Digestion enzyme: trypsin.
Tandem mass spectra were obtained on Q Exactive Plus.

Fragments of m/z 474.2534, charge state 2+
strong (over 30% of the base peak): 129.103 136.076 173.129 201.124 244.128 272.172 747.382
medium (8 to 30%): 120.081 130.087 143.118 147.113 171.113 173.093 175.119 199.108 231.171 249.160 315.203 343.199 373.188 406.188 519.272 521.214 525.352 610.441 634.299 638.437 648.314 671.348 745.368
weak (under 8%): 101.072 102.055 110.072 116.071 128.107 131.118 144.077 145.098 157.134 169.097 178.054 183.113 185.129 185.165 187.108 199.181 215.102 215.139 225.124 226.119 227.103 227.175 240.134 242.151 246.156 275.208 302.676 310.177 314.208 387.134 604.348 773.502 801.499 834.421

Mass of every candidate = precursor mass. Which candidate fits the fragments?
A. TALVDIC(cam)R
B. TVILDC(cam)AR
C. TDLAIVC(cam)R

Chosen: B (TVILDC(cam)AR). Matched b and y ions: 2 for A, 8 for B and 1 for C.

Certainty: secure, 99%
What each peak is:
173.129	a2+
175.119	y1+
183.113	b2-H2O+
201.124	b2+
246.156	y2+
314.208	b3+
406.188	y3+
521.214	y4+
634.299	y5+
747.382	y6+